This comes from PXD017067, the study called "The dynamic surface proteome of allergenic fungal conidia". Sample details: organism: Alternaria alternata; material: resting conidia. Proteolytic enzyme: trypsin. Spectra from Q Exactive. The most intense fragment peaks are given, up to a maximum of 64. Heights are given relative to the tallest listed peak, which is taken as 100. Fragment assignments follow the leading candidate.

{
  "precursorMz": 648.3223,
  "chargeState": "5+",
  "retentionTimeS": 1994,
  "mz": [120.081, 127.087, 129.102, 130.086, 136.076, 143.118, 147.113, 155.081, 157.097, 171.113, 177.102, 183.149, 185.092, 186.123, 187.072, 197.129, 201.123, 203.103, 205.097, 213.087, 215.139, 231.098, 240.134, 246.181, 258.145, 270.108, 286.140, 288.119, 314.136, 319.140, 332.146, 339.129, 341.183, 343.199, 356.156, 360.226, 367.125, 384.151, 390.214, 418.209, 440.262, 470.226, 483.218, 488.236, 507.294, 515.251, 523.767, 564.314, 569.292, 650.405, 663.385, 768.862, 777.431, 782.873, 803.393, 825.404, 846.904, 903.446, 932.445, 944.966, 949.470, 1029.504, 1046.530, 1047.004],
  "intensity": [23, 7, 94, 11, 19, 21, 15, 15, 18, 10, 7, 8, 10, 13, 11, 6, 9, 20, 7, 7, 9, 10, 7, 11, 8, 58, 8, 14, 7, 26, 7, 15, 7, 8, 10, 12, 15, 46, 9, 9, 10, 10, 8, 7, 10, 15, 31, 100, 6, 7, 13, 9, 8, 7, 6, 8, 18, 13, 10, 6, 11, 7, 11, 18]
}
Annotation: 147.113 y1 +K, 246.181 y2 +V, 360.226 y3 +N, 507.294 y4 +F, 564.314 y5 +G, 663.385 y6 +V, 777.431 y7 +N, 949.470 y9 +GD, 1046.530 y10 +P, 523.767 y10^2, 157.097 b2 +GV, 258.145 b3 +T, 488.236 b5 +TE, 782.873 b14^2, 846.904 b15^2 +Q, 903.446 b16^2 +L, 1047.004 b19^2 +TEG, 130.086 y1-NH3, 343.199 y3-NH3, 932.445 y9-NH3, 1029.504 y10-NH3, 515.251 y10-NH3^2, 240.134 b3-H2O, 341.183 b4-H2O, 470.226 b5-H2O, 569.292 b6-H2O, 944.966 b17-H2O^2, 129.102 a2, 127.087 int(PG-CO), 155.081 int(PG), 177.102 int(GF-CO), 185.092 int(TT-H2O), 187.072 int(EG), 197.129 int(VP), 201.123 int(VT), 203.103 int(TT), 205.097 int(GF), 213.087 int(TE-H2O), 215.139 int(LT), 231.098 int(TE), 270.108 int(PGD), 286.140 int(EGV), 288.119 int(TEG), 314.136 int(TTE-H2O), 319.140 int(GFN), 332.146 int(TTE), 384.151 int(PGDN), 418.209 int(NVGF), 483.218 int(PGDNV), 120.081 imm F
Top candidate: GVTTEVKSVEMHHEQLTEGVPGDNVGFNVK
Est. probability: 0.99
Modified residues: none
Calculated mass: 3236.5772 Da
Matched intensity: 84%
Cleavages seen: 16 of 29
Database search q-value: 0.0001
Peptide ends: one end was not made by the enzyme